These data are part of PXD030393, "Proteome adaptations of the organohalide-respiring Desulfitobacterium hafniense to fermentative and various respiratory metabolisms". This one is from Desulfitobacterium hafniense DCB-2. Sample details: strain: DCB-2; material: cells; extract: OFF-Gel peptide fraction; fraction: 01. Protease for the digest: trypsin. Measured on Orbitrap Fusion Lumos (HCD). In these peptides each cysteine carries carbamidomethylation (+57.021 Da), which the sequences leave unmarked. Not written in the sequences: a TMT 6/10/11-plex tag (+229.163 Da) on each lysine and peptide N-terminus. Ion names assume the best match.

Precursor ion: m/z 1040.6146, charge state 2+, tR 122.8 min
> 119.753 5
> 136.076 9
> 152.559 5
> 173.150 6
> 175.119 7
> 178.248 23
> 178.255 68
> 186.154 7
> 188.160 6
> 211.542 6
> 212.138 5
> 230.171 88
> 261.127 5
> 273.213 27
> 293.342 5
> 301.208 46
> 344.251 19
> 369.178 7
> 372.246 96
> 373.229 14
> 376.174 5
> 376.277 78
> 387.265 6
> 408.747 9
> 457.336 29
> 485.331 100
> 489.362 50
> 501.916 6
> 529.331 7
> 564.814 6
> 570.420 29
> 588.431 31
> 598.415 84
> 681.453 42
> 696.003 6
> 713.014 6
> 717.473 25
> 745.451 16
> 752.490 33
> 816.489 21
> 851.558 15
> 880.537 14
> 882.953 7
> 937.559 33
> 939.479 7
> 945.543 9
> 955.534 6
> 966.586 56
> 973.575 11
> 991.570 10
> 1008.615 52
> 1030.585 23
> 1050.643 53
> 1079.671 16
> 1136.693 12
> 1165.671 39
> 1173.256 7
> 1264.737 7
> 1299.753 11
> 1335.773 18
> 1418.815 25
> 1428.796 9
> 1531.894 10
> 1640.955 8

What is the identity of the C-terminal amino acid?
Lysine (K)

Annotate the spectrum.
136.076 imm. Y
230.171 cleaved tag
261.127 internal LM[+15.9949]
273.213 a1
301.208 b1
344.251 a2
372.246 b2
376.277 y1
457.336 a3
485.331 b3
489.362 y2
570.420 y3-H2O
588.431 y3
598.415 b4
681.453 b5-CH4SO
717.473 y4
745.451 b5
752.490 b6-CH4SO
816.489 b6
851.558 b7-CH4SO
880.537 y5
937.559 y6
966.586 b8-CH4SO
1008.615 parent-CH4SO++
1030.585 b8
1050.643 y7
1079.671 b9-CH4SO
1136.693 b10-CH4SO
1165.671 y8
1264.737 y9
1299.753 b11-CH4SO
1335.773 y10
1418.815 y11-CH4SO
1428.796 b12-CH4SO
1531.894 y12-CH4SO
1640.955 b14-CH4SO

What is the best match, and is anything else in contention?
{"AALLM[+15.9949]AVDLGYEVIK": "near certain"}

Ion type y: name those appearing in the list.
y1, y2, y3, y4, y5, y6, y7, y8, y9 and y10.

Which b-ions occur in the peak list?
b1, b2, b3, b4, b5, b6 and b8.

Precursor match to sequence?
The theoretical value, m/z 1040.6100, yields a relative error of +4.4 ppm.